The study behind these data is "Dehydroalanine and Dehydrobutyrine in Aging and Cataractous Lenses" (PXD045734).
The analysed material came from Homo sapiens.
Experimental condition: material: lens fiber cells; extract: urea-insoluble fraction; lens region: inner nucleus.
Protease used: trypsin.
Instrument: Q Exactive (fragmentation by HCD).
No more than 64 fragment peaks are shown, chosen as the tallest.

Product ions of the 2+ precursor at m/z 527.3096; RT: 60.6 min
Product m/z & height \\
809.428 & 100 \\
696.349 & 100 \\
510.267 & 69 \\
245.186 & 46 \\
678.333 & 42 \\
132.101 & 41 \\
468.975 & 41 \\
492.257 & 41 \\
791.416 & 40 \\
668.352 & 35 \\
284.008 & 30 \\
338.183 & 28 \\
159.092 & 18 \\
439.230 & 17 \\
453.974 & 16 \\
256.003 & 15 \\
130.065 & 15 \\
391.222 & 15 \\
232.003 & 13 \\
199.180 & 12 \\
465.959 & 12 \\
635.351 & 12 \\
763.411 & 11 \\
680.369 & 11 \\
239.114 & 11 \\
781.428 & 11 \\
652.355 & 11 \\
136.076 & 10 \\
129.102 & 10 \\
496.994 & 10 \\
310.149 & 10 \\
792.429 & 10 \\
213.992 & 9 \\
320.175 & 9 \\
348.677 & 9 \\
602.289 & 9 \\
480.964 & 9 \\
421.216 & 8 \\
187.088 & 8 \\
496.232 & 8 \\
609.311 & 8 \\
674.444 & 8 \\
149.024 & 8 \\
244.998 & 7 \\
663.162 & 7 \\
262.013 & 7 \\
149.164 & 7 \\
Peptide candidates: {"SIHTAWLIL": 0.99}
Modifications: none; Molecular formula: C51H80N12O12; Calculated mass: 1052.6019 Da; Explained intensity: 64%; Protein match: Bisphosphoglycerate mutase (BPGM, P07738); Taxon: Homo sapiens; Precursor neutral mass: 1052.605 Da; Residues the ladder does not order: S1-H3
Peak labels:
| m/z | ion |
|---|---|
| 809.428 | b7 |
| 696.349 | b6 |
| 510.267 | b5 |
| 245.186 | y2 |
| 678.333 | b6-H2O |
| 132.101 | y1 |
| 492.257 | b5-H2O |
| 791.416 | b7-H2O |
| 668.352 | a6 |
| 338.183 | b3 |
| 159.092 | imm. W |
| 439.230 | b4 |
| 239.114 | int. HT |
| 310.149 | int. HTA |
| 320.175 | b3-H2O |
| 348.677 | b6²⁺ |
| 421.216 | b4-H2O |
| 496.232 | int. HTAW |